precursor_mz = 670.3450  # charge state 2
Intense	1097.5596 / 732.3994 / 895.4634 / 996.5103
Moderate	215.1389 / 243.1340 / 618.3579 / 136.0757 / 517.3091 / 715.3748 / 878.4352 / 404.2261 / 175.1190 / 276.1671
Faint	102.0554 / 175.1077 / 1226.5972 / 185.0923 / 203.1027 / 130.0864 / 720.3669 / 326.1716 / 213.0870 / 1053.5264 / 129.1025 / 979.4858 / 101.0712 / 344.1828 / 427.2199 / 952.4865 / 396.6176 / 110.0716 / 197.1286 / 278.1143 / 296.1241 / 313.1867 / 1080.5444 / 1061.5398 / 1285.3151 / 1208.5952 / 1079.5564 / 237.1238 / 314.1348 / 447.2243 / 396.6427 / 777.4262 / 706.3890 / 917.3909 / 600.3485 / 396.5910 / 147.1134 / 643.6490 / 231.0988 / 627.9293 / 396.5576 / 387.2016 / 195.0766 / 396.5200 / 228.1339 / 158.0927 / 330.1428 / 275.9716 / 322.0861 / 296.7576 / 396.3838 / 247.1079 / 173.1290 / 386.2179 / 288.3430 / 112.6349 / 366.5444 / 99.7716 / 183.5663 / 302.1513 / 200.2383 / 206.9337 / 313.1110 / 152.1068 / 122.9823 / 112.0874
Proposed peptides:
* LETTYNTLQTR (99%)
Monoisotopic mass: 1338.6779 Da; Precursor error: -1.9 ppm; Share of listed intensity explained: 85%; Cleavages seen: 10 of 10; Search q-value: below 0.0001; From protein: Putative alpha-actinin (G4VBW4); Species: Schistosoma mansoni
Fragment ions: 101.0712: Imm-Q, 102.0554: Imm-E, 112.0874: Imm-R-NH3, 136.0757: Imm-Y, 158.0927: y1-NH3, 175.1077: internal TT-CO, 175.1190: y1, 185.0923: internal TT-H2O, 203.1027: internal TT, 213.0870: internal ET-H2O, 215.1389: a2, 231.0988: internal ET, 243.1340: b2, 276.1671: y2, 278.1143: internal YN, 326.1716: b3-H2O, 344.1828: b3, 386.2179: y3-H2O, 387.2016: y3-NH3, 404.2261: y3, 427.2199: b4-H2O, 517.3091: y4, 600.3485: y5-H2O, 618.3579: y5, 715.3748: y6-NH3, 732.3994: y6, 878.4352: y7-NH3, 895.4634: y7, 979.4858: y8-NH3, 996.5103: y8, 1079.5564: y9-H2O, 1097.5596: y9, 1208.5952: y10-H2O, 1226.5972: y10

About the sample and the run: The sample material stems from Schistosoma mansoni. Experimental condition: material: esophageal fragment; time: adult, 45 days after mouse infection. The protein sample was treated with trypsin for digestion.